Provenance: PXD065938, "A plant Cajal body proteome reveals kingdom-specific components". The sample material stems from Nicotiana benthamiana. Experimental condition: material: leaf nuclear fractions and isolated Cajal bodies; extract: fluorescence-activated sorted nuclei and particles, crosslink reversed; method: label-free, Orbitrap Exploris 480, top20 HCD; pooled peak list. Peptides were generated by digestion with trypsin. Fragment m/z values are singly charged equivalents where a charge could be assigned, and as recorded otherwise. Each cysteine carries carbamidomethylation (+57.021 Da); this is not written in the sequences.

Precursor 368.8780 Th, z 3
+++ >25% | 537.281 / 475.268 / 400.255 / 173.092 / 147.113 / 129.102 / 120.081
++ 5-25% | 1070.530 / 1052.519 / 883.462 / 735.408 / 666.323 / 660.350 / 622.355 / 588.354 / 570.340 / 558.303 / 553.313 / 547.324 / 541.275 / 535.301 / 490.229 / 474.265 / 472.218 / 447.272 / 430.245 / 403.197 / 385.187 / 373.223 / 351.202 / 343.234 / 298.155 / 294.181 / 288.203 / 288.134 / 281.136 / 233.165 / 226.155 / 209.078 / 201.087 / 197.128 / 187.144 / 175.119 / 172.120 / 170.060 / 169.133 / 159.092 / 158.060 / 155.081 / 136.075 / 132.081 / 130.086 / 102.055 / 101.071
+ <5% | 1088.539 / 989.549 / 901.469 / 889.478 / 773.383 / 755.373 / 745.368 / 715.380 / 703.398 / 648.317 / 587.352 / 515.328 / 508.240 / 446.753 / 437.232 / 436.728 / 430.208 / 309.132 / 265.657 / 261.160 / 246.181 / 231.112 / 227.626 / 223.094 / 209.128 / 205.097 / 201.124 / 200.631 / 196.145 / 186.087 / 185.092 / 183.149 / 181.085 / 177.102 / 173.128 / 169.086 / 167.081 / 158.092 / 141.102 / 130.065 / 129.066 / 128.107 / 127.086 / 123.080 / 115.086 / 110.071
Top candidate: KPFGQFGPVK [0.99]
Calculated monoisotopic mass: 1103.6128 Da; Precursor error: -0.5 ppm; Share of listed intensity explained: 33%; Bonds covered: 8 of 9; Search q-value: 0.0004
Peaks accounted for:
101.071,imm Q
120.081,imm F
129.102,y(1)-H2O
130.086,y(1)-NH3
147.113,y(1)
172.120,y(3)^2
200.631,y(4)^2
209.128,b(2)-NH3
226.155,b(2)
246.181,y(2)
343.234,y(3)
373.223,b(3)
400.255,y(4)
430.208,int(PFGQ)
430.245,b(4)
541.275,b(5)-NH3
547.324,y(5)
558.303,b(5)
715.380,y(7)-NH3
745.368,b(7)-NH3